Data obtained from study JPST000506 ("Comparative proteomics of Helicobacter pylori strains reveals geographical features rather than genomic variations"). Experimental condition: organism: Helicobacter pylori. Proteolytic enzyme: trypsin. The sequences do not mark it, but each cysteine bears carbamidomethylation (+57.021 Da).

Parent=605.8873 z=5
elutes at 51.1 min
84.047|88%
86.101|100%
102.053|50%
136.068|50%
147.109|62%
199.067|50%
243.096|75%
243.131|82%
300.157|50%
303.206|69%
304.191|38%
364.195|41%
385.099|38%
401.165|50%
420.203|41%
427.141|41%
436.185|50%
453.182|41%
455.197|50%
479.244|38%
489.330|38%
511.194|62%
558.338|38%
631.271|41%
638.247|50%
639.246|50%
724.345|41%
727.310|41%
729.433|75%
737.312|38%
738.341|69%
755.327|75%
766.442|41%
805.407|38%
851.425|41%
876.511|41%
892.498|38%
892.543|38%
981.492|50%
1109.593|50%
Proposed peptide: ENHM[Oxidation]QVLLEGNTDEFGSSEYNQALGVK
Confidence in the match: about even, 60%
Annotated peaks:
- 84.05: E-H2O immonium
- 303.21: y3
- 638.25: b5-H2O
- 729.43: y7
- 737.31: b6-H2O
- 755.33: b6
- 892.50: y8
- 981.49: b8